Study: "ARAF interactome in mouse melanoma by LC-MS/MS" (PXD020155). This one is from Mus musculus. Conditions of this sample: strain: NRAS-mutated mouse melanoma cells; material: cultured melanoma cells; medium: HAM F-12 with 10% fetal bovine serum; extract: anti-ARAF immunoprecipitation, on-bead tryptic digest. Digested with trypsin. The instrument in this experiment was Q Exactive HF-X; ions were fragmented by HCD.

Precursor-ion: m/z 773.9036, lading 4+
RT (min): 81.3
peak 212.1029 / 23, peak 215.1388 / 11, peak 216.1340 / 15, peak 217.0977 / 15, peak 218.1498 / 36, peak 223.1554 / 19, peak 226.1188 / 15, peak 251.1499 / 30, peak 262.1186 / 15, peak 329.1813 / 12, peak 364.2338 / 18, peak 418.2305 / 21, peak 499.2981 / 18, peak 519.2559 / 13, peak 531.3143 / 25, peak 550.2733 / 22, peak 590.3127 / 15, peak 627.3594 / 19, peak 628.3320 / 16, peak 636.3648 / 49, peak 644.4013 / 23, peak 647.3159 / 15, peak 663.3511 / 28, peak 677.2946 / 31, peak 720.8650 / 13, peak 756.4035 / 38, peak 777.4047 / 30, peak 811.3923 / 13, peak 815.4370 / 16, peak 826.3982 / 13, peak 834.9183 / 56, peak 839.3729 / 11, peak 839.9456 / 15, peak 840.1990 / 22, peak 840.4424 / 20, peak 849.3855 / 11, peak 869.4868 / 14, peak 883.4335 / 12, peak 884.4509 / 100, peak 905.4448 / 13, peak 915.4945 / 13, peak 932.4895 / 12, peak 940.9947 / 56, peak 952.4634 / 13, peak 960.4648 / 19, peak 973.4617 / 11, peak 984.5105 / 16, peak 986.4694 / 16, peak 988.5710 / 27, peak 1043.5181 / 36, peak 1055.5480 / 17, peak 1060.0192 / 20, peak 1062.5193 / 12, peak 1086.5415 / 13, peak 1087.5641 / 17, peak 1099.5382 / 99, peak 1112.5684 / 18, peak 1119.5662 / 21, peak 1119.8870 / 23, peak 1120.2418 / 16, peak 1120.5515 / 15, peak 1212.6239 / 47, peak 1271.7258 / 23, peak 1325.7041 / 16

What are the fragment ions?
{"y5": 590.3127, "y12²⁺": 720.8650, "y13²⁺": 777.4047, "y14²⁺": 834.9183, "y16²⁺": 940.9947, "y19²⁺": 1112.5684, "b4": 499.2981, "b5": 627.3594, "b6": 756.4035, "b7": 869.4868, "b8": 984.5105, "b9": 1099.5382, "b9²⁺": 550.2733, "b10": 1212.6239, "b11": 1325.7041, "b11²⁺": 663.3511, "b15²⁺": 884.4509, "y14-NH3²⁺": 826.3982, "y16-NH3²⁺": 932.4895}

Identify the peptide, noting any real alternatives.
TRLQQELDDLLVDLDHQRQSVSNLEK - very high, 99%